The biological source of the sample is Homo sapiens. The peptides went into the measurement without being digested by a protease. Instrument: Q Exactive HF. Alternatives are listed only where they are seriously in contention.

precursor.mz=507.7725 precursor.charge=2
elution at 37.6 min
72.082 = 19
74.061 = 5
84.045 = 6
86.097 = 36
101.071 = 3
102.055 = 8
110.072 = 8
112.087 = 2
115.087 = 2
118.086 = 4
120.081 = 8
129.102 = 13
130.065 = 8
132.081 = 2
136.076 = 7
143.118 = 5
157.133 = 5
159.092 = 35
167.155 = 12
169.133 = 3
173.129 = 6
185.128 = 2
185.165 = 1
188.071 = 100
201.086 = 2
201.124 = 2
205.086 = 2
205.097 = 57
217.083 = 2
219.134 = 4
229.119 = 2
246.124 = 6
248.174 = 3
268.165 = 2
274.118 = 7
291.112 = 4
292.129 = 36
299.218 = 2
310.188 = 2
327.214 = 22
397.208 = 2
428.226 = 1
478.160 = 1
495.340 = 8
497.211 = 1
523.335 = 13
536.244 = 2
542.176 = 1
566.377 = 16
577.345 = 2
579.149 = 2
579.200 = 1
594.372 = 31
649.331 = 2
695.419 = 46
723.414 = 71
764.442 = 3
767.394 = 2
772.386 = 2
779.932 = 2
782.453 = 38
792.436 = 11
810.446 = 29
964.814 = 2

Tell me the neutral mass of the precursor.
1013.530 Da, i.e. (m/z − 1.00728) × 2.

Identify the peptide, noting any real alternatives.
LGRPVAESW
P(correct): 0.99

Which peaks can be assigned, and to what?
72.08 -> Imm-V; 84.05 -> Imm-E-H2O; 86.10 -> Imm-L/I; 102.06 -> Imm-E; 112.09 -> Imm-R-NH3; 143.12 -> a2; 159.09 -> Imm-W; 201.09 -> internal AE; 205.10 -> y1; 217.08 -> internal ES; 268.17 -> internal PVA; 274.12 -> y2-H2O; 292.13 -> y2; 299.22 -> a3; 310.19 -> b3-NH3; 327.21 -> b3; 397.21 -> internal PVAE; 495.34 -> a5; 523.34 -> b5; 566.38 -> a6; 577.35 -> b6-NH3; 594.37 -> b6; 695.42 -> a7; 723.41 -> b7; 782.45 -> a8; 792.44 -> b8-H2O; 810.45 -> b8